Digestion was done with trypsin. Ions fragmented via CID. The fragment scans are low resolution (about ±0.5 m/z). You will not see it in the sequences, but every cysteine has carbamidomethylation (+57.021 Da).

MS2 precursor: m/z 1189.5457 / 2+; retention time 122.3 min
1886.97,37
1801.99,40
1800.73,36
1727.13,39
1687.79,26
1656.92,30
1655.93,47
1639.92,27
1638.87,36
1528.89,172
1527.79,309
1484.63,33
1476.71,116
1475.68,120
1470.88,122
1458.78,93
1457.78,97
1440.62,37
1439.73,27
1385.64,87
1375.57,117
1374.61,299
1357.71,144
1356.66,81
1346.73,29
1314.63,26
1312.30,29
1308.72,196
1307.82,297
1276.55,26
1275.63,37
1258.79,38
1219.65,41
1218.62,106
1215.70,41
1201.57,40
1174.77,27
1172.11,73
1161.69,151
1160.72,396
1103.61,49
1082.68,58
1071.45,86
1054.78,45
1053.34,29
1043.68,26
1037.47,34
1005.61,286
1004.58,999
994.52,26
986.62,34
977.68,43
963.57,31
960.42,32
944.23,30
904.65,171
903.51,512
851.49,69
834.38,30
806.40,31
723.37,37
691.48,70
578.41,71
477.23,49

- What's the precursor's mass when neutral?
  Computed: 2377.077 Da. Method: (m/z − 1.00728) × 2.

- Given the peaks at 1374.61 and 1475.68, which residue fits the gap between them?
  The gap amounts to 101.07; the matching residue is threonine (T) at residue mass 101.05.

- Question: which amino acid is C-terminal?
  Lysine, symbol K.

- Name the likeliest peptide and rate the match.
  VDYNCAQGYFGVTPDLTCLGK
Probability: 0.99
Other candidates: none in contention

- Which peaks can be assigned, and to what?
  y4: 477.23
y5: 578.41
y6: 691.48
b6: 723.37
y7: 806.40
b7-NH3: 834.38
b7: 851.49
y8: 903.51
y8+i: 904.65
y17^2: 944.23
y9-H2O: 986.62
y9: 1004.58
y9+i: 1005.61
b9-H2O: 1053.34
b9: 1071.45
y19^2: 1082.68
y10: 1103.61
y11: 1160.72
y11+i: 1161.69
b10-NH3: 1201.57
b10: 1218.62
b10+i: 1219.65
b11: 1275.63
b11+i: 1276.55
y12: 1307.82
y12+i: 1308.72
a12: 1346.73
b12-H2O: 1356.66
b12-NH3: 1357.71
b12: 1374.61
b12+i: 1375.57
b13-H2O: 1457.78
b13-H2O+i: 1458.78
y13: 1470.88
b13: 1475.68
b13+i: 1476.71
y14: 1527.79
y14+i: 1528.89
y15-NH3: 1638.87
y15-NH3+i: 1639.92
y15: 1655.93
y15+i: 1656.92
b15: 1687.79
b16: 1800.73
y17: 1886.97

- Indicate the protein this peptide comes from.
  Glutamate-1-semialdehyde 2,1-aminomutase (hemL, P30949), residues 248 to 268.

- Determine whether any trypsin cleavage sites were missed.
  Zero.